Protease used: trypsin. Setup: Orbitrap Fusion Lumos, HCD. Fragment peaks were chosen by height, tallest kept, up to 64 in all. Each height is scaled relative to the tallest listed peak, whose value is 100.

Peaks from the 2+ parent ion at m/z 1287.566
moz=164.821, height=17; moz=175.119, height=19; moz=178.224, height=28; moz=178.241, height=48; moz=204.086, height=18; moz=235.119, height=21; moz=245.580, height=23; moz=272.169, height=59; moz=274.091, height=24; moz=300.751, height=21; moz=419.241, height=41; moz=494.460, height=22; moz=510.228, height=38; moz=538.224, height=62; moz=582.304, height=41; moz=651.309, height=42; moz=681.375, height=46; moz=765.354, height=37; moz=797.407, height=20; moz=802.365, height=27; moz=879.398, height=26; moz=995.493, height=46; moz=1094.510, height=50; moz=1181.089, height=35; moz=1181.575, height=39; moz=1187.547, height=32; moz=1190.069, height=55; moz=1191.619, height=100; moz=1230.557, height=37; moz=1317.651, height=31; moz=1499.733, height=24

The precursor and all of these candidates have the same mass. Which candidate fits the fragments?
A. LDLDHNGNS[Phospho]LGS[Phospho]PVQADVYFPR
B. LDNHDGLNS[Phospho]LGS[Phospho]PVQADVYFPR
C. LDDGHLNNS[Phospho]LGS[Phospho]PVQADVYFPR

C.

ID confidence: fairly high
Peak assignments: y1 175.12 | y2 272.17 | y3 419.24 | a5 510.23 | b5 538.22 | y4 582.30 | b6 651.31 | y5 681.38 | b7 765.35 | b8 879.40 | y8 995.49 | y10 1191.62 | y12-98 1317.65